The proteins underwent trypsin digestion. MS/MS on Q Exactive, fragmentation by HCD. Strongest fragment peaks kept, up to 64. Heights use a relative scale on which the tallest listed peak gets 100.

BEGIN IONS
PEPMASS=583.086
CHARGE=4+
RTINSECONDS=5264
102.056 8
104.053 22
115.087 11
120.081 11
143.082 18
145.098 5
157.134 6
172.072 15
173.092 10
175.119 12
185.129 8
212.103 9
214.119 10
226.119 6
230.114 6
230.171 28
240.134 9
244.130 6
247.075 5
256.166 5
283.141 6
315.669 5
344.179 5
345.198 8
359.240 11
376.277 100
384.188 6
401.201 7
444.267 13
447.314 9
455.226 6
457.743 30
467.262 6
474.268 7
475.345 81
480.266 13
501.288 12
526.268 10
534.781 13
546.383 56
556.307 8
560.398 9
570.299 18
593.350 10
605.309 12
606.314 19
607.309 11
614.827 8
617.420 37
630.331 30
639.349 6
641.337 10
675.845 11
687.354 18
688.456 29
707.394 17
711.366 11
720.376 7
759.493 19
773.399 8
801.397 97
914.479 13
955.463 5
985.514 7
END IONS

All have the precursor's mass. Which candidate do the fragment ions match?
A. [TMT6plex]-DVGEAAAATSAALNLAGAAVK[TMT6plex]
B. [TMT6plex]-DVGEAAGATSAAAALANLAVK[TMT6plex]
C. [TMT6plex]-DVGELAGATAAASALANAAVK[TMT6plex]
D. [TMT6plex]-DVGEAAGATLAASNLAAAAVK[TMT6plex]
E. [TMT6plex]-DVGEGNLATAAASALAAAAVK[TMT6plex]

The answer is E.

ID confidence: high, 99%
Annotation: [(376.277, "y(1)"), (801.397, "b(6)"), (475.345, "y(2)"), (546.383, "y(3)"), (617.420, "y(4)"), (630.331, "b(4)"), (688.456, "y(5)"), (230.171, "whole tag"), (759.493, "y(6)"), (143.082, "int AA"), (687.354, "b(5)"), (172.072, "int GN"), (914.479, "b(7)"), (444.267, "b(2)"), (501.288, "b(3)"), (115.087, "int AA-CO"), (173.092, "int AT"), (214.119, "int AAA"), (212.103, "int AAS-H2O"), (345.198, "b(1)"), (102.056, "E immonium"), (773.399, "a(6)"), (185.129, "int LA"), (985.514, "b(8)"), (230.114, "int AAS"), (226.119, "int ATA-H2O"), (244.130, "int ATA"), (157.134, "int LA-CO"), (256.166, "int ALA"), (145.098, "int AT-CO")]